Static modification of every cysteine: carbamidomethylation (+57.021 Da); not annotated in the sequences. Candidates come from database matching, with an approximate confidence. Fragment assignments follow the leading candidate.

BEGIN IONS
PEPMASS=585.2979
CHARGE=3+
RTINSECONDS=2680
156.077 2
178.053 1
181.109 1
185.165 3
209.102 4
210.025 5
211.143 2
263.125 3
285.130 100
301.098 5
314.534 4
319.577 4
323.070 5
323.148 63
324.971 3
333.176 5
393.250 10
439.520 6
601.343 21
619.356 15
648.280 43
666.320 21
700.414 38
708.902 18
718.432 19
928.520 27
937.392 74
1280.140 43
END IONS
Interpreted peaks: 333.176: y3, 648.280: y6, 937.392: y9, 209.102: b2, 619.356: b6, 718.432: b7, 601.343: b6-H2O, 700.414: b7-H2O, 181.109: a2, 211.143: internal-PL
Rank 1: AHPLVTVVGTMDEAADK [0.90]
Monoisotopic mass: 1752.8716 Da
Precursor error: +0.1 ppm
Explained intensity: 41%
Bonds covered: 6 of 16
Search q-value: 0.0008
Species: Clavibacter nebraskensis
Neutral mass: 1752.872 Da
Order not shown by the fragments: A1-H2, P3-T6, G9-M11, D12-A14, A15-K17

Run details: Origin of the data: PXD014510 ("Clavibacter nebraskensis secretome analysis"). The origin of the sample is Clavibacter nebraskensis NCPPB 2581. Experimental condition: material: bacterial secretome; strain: DOAB232 (weakly aggressive); medium: tomato xylem sap (non-host). Proteins were proteolysed with trypsin. What were the spectra measured on? Q Exactive.